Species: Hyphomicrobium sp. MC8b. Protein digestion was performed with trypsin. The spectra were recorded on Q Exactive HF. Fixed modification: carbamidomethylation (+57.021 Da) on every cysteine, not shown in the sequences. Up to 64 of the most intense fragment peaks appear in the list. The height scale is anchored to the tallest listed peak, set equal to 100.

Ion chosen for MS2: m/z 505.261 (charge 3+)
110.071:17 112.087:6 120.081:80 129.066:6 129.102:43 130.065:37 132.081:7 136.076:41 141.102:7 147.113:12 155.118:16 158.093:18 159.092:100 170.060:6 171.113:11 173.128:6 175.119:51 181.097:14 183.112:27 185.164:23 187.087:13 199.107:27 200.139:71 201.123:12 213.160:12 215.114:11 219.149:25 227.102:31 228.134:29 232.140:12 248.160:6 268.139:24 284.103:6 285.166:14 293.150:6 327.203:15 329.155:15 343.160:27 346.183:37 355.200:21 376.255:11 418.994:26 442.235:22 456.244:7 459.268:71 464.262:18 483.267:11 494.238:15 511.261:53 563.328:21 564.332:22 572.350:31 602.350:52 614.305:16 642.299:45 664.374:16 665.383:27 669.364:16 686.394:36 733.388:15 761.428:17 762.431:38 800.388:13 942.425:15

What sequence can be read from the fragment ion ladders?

The uncharged mass of the precursor at m/z 505.261 (3+) is 1512.761 Da.

y series, read from the C-terminus, starting from water plus a proton (19.018):
y1 175.119: +156.101 = R
y2 232.140: +57.021 = G
y3 346.183: +114.043 = N
y4 459.268: +113.085 = L/I
y5 572.350: +113.082 = L/I
y6 686.394: +114.044 = N
Going from the last y ion to the whole peptide (MH+): 827.37 = a stretch that the mass alone does not identify

b ions, from the N-terminus, starting at a proton (1.007):
b2 285.166: +284.159 = perhaps Q + R (order unknown)
b4 511.261: +226.095 = perhaps E + P (order unknown)
b5 642.299: +131.038 = M
b7 942.425: +300.126 = perhaps H + Y, or N + W (order unknown)

Joining the ladders at b 642.299 and y 686.394: 186.08 = W

So far the sequence reads [284.159][226.095]MWNLLNGR, with masses in place of the unread parts. Mass does not tell L from I, so L stands for either.

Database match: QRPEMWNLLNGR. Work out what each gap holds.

The gap of 284.159 is QR, calculated 284.160.
The gap of 226.095 is PE, calculated 226.095.
The peptide's calculated mass is 1512.762 Da.

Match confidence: high, 99%
Ions assigned:
159.09	immonium W
459.27	y4
511.26	b4
175.12	y1
642.30	b5
346.18	y3
686.39	y6
572.35	y5
268.14	b2-NH3
158.09	y1-NH3
614.31	a5
669.36	y6-NH3
329.16	y3-NH3
942.43	b7
494.24	b4-NH3
285.17	b2
232.14	y2
483.27	a4
215.11	y2-NH3
112.09	immonium R-NH3
Another precursor seems to contribute: FVPTVFAAR/2 at m/z 504.29, with y4 464.26, y5 563.33, y6 664.37, y7 761.43